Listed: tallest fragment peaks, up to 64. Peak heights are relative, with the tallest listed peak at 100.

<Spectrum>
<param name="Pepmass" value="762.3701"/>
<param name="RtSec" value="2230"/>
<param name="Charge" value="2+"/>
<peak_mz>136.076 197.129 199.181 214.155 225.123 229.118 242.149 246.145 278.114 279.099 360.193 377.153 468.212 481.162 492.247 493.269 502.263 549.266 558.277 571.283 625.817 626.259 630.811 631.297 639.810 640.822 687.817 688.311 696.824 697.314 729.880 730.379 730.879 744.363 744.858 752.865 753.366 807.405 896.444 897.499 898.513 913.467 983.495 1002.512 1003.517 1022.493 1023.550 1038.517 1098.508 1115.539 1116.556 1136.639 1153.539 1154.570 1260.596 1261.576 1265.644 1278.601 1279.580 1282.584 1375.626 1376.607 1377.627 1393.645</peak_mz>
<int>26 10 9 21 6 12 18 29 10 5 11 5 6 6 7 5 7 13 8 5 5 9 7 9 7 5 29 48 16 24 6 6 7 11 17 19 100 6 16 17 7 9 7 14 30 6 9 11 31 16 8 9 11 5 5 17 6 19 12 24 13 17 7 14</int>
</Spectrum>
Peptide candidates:
1) QLEDGRTLSDYNI [99%]
Mods: none
Formula: C64H102N18O25
Monoisotopic mass: 1522.7264 Da
Observed mass: 1522.726 Da
Order taken from the database: Q1-L2, G5-L8, S9-D10
Peak assignments:
* 136.076 = imm. Y
* 214.155 = a(2)
* 225.123 = b(2)-17
* 229.118 = y(2)-17
* 242.149 = b(2)
* 246.145 = y(2)
* 278.114 = int. YN
* 279.099 = int. DY
* 468.212 = b(4)-18
* 492.247 = b(9)-17^2
* 549.266 = b(10)-18^2
* 558.277 = b(10)^2
* 631.297 = b(11)-17^2
* 639.810 = b(11)^2
* 687.817 = b(12)-18^2
* 688.311 = b(12)-17^2
* 696.824 = b(12)^2
* 753.366 = precursor-18^2
* 896.444 = b(8)-17
* 913.467 = b(8)
* 983.495 = b(9)-17
* 1038.517 = y(9)
* 1098.508 = b(10)-17
* 1115.539 = b(10)
* 1153.539 = y(10)
* 1260.596 = b(11)-18
* 1261.576 = b(11)-17
* 1278.601 = b(11)
* 1282.584 = y(11)
* 1375.626 = b(12)-17

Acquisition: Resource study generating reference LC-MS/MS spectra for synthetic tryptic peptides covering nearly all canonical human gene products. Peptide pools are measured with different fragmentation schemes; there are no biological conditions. Experimental condition: run type: standard. Spectra were acquired by HCD fragmentation. Source: synthetic peptides.